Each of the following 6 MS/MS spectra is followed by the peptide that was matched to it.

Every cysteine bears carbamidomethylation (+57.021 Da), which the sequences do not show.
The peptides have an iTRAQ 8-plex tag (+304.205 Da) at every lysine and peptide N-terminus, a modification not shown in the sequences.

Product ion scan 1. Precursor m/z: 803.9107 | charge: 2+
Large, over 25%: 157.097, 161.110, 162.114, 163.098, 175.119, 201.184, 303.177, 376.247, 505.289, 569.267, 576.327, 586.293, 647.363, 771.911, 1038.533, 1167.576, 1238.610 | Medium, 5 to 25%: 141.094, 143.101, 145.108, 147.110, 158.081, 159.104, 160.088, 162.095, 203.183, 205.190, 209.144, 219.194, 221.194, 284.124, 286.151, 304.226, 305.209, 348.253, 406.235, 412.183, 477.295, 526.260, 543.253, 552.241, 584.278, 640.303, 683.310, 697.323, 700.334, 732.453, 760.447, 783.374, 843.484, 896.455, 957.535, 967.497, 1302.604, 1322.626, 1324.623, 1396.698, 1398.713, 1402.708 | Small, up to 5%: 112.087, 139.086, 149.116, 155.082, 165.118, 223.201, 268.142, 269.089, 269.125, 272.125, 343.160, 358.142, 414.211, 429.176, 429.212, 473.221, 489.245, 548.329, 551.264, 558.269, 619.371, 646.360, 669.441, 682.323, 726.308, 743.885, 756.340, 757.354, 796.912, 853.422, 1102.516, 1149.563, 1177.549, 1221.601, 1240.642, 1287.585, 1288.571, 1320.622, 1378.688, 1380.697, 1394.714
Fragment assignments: 175.119 is y1; 303.177 is y2; 489.245 is y4; 586.293 is y5; 700.334 is y6; 1102.516 is y10; 376.247 is b1; 505.289 is b2; 576.327 is b3; 647.363 is b4; 760.447 is b5; 286.151 is y2-NH3; 414.211 is y3-H2O; 569.267 is y5-NH3; 682.323 is y6-H2O; 683.310 is y6-NH3; 783.374 is y7-CH4SO; 896.455 is y8-CH4SO; 967.497 is y9-CH4SO; 1038.533 is y10-CH4SO; 543.253 is y10-NH3++; 1167.576 is y11-CH4SO; 843.484 is b6-CH4SO; 1240.642 is b10-CH4SO; 348.253 is a1; 477.295 is a2; 548.329 is a3; 619.371 is a4; 732.453 is a5; 771.911 is parent-CH4SO++; 269.125 is int NPG; 272.125 is int EAA; 284.124 is int PGE; 412.183 is int PGEQ; 112.087 is imm. R-NH3; 305.209 is cleaved tag
Top hit: AEAAIM[+15.9949]NPGEQR (99%)
Calculated monoisotopic mass: 1605.8088 Da
Bonds covered: 10 of 11

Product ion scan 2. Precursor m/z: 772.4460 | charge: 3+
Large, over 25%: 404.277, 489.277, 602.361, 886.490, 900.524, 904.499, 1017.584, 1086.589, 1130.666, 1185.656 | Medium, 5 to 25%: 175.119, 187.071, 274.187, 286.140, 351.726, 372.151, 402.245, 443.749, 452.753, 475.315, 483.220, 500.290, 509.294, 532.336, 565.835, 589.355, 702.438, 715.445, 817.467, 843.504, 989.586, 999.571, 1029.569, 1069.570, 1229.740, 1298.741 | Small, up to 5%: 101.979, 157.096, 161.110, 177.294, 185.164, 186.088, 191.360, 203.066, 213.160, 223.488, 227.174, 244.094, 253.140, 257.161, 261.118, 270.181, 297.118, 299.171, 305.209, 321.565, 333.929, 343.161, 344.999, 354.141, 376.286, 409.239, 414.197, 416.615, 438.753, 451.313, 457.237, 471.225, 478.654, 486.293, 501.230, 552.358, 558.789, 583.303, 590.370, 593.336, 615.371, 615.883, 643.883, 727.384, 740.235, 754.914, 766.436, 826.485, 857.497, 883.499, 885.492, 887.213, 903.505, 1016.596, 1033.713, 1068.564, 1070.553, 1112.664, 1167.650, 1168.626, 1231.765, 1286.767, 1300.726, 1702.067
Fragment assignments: 175.119 is y1; 274.187 is y2; 402.245 is y3; 489.277 is y4; 602.361 is y5; 715.445 is y6; 843.504 is y7; 900.524 is y8; 1029.569 is y9; 1086.589 is y10; 1185.656 is y11; 593.336 is y11++; 1298.741 is y12; 404.277 is b1; 475.315 is b2; 532.336 is b3; 589.355 is b4; 702.438 is b5; 817.467 is b6; 904.499 is b7; 1017.584 is b8; 1130.666 is b9; 1229.740 is b10; 1286.767 is b11; 257.161 is y2-NH3; 826.485 is y7-NH3; 883.499 is y8-NH3; 1068.564 is y10-H2O; 1069.570 is y10-NH3; 1167.650 is y11-H2O; 1168.626 is y11-NH3; 886.490 is b7-H2O; 999.571 is b8-H2O; 1112.664 is b9-H2O; 376.286 is a1; 989.586 is a8; 766.436 is parent-H2O+++; 157.096 is int VG; 185.164 is int IV-CO; 186.088 is int GQ; 187.071 is int GE; 203.066 is int DS; 213.160 is int IV; 227.174 is int LI; 244.094 is int GEG; 270.181 is int IVG; 286.140 is int GLD; 299.171 is int GQI; 343.161 is int GGLD; 372.151 is int GEGQ
Top hit: VAGGLDSLIVGEGQILSQVR (99%)
Calculated monoisotopic mass: 2314.3163 Da
Bonds covered: 19 of 19

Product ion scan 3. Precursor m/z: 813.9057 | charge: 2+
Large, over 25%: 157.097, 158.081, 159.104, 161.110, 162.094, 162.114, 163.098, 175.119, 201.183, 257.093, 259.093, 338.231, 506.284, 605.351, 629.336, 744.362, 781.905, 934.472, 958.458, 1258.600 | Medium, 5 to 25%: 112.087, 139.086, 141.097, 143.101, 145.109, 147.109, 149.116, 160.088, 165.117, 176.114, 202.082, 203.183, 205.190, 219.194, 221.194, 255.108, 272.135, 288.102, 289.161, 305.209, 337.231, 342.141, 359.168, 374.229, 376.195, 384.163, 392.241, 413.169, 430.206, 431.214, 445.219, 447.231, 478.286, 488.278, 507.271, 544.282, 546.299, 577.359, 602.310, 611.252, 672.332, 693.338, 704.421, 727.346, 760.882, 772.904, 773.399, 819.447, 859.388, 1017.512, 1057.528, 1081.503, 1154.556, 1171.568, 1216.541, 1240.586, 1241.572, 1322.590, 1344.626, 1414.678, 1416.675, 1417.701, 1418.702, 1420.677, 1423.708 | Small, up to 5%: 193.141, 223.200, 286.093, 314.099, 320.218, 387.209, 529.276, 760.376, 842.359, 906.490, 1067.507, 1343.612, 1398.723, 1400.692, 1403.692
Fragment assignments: 175.119 is y1; 289.161 is y2; 376.195 is y3; 447.231 is y4; 546.299 is y5; 693.338 is y6; 392.241 is b1; 506.284 is b2; 605.351 is b3; 704.421 is b4; 819.447 is b5; 934.472 is b6; 1081.503 is b7; 272.135 is y2-NH3; 359.168 is y3-NH3; 430.206 is y4-NH3; 529.276 is y5-NH3; 629.336 is y6-CH4SO; 744.362 is y7-CH4SO; 859.388 is y8-CH4SO; 958.458 is y9-CH4SO; 1057.528 is y10-CH4SO; 1171.568 is y11-CH4SO; 488.278 is b2-H2O; 1017.512 is b7-CH4SO; 478.286 is a2; 577.359 is a3; 781.905 is parent-CH4SO++; 112.087 is imm. R-NH3; 305.209 is cleaved tag
Top hit: SNVVDDM[+15.9949]VASNR (99%)
Calculated monoisotopic mass: 1625.7986 Da
Bonds covered: 11 of 11

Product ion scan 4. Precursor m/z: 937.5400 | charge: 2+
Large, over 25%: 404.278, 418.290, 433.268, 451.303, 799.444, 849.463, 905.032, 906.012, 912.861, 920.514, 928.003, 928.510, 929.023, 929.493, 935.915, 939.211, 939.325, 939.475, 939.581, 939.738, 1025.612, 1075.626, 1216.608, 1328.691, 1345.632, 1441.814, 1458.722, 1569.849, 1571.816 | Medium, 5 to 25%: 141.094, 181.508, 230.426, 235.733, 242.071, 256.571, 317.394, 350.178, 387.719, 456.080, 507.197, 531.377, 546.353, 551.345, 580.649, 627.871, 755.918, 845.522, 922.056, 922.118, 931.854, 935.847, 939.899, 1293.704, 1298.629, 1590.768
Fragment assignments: 799.444 is y8; 1025.612 is y10; 1328.691 is y13; 1441.814 is y14; 433.268 is b1; 546.353 is b2; 849.463 is b5; 1075.626 is b7; 929.023 is parent-NH3++
Top hit: QLSTDILPSLAANAR (90%)
Calculated monoisotopic mass: 1873.0576 Da
Bonds covered: 4 of 14

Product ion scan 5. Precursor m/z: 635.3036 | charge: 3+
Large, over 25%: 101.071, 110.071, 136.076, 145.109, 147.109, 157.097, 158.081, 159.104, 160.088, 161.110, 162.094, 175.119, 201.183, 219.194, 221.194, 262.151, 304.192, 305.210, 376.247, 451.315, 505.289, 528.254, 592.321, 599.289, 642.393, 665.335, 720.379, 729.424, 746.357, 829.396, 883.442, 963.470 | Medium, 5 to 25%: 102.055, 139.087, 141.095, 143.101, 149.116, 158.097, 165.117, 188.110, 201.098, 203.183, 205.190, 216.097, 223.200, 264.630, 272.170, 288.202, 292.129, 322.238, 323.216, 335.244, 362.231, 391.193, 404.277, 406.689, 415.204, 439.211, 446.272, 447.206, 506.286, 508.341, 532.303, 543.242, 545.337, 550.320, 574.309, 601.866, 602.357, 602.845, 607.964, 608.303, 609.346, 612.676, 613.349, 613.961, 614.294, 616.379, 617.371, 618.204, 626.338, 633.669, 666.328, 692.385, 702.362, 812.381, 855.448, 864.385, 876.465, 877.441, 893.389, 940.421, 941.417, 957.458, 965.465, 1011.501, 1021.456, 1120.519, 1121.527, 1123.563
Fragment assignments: 175.119 is y1; 262.151 is y2; 391.193 is y3; 528.254 is y4; 264.630 is y4++; 599.289 is y5; 746.357 is y6; 893.389 is y7; 447.206 is y7++; 1021.456 is y8; 376.247 is b1; 505.289 is b2; 592.321 is b3; 720.379 is b4; 883.442 is b5; 1011.501 is b6; 829.396 is y7-CH4SO; 415.204 is y7-CH4SO++; 957.458 is y8-CH4SO; 1120.519 is y9-CH4SO; 574.309 is b3-H2O; 702.362 is b4-H2O; 692.385 is a4; 855.448 is a5; 101.071 is imm. Q; 102.055 is imm. E; 110.071 is imm. H; 136.076 is imm. Y; 305.210 is cleaved tag; 1121.527 is y9-CH4SO M+1
Top hit: AESQYQM[+15.9949]FAHESR (99%)
Calculated monoisotopic mass: 1902.8837 Da
Bonds covered: 12 of 12

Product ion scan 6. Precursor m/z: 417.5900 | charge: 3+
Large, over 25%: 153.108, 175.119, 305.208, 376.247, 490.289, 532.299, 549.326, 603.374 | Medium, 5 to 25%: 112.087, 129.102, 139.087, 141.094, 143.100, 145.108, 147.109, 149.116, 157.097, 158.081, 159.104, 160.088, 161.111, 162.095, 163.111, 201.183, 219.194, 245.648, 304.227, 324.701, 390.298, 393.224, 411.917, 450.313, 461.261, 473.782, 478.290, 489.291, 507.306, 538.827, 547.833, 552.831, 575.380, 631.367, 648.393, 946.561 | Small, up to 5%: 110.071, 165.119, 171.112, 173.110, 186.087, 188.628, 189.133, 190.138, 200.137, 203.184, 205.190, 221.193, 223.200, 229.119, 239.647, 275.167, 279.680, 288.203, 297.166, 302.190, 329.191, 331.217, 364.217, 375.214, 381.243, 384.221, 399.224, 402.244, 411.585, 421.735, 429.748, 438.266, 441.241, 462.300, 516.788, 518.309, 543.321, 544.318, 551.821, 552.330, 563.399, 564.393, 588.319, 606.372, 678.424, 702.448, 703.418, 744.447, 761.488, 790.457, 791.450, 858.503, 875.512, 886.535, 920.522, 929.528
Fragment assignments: 175.119 is y1; 331.217 is y2; 478.290 is y3; 239.647 is y3++; 549.326 is y4; 275.167 is y4++; 648.393 is y5; 324.701 is y5++; 761.488 is y6; 381.243 is y6++; 875.512 is y7; 438.266 is y7++; 376.247 is b1; 490.289 is b2; 603.374 is b3; 702.448 is b4; 538.827 is b7++; 461.261 is y3-NH3; 532.299 is y4-NH3; 631.367 is y5-NH3; 744.447 is y6-NH3; 858.503 is y7-NH3; 429.748 is y7-NH3++; 462.300 is a2; 575.380 is a3; 411.585 is parent-H2O+++; 411.917 is parent-NH3+++; 171.112 is int VA; 375.214 is int AFR; 112.087 is imm. R-NH3
Top hit: ANIVAFRR (99%)
Calculated monoisotopic mass: 1249.7562 Da
Bonds covered: 7 of 7

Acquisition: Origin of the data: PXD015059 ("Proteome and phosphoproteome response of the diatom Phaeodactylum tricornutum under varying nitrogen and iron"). The material is from Phaeodactylum tricornutum. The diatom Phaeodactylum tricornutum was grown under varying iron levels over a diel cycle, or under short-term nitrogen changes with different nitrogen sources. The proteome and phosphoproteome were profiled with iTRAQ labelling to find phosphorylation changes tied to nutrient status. Digestion: trypsin. Run on LTQ Orbitrap Velos.